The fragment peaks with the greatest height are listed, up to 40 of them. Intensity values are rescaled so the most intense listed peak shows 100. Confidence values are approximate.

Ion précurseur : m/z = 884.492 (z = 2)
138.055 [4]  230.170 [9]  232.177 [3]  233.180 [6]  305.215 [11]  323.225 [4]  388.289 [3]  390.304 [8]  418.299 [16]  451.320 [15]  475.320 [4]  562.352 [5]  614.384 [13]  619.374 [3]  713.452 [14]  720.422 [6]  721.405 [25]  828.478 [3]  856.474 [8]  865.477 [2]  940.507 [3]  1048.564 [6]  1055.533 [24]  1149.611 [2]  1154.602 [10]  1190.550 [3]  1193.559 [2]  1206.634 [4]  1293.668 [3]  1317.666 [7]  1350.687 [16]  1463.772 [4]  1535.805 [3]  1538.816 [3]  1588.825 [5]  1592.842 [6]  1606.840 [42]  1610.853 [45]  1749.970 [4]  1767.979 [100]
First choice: [TMTpro]-IGSGTYGDVYK[TMTpro]
Confidence: confident
Calculated monoisotopic mass: 1766.9700 Da
Matched intensity: 61%
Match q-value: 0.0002
Source protein: Mitogen-activated protein kinase kinase kinase kinase 3 (Map4k3, Q924I2)
Location: 22-32
Taxon: Rattus norvegicus
Peak labels:
| m/z | ion |
|---|---|
| 305.215 | cleaved tag |
| 390.304 | a1+ |
| 418.299 | b1+ |
| 451.320 | y1+ |
| 475.320 | b2+ |
| 562.352 | b3+ |
| 614.384 | y2+ |
| 619.374 | b4+ |
| 713.452 | y3+ |
| 720.422 | b5+ |
| 828.478 | y4+ |
| 865.477 | b6-H2O+ |
| 940.507 | b7+ |
| 1048.564 | y6+ |
| 1055.533 | b8+ |
| 1149.611 | y7+ |
| 1154.602 | b9+ |
| 1206.634 | y8+ |
| 1293.668 | y9+ |
| 1317.666 | b10+ |
| 1350.687 | y10+ |
| 1767.979 | precursor+ |

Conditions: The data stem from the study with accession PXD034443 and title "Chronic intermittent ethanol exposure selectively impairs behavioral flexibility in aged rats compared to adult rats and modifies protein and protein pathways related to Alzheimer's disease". Source organism: Rattus norvegicus. Sample conditions: material: hippocampus; time: aged (70 weeks old at start); tmt mix: ethanol gavage and water gavage rats; fraction: 6. Proteolytic enzyme: trypsin. The data come from Q Exactive HF.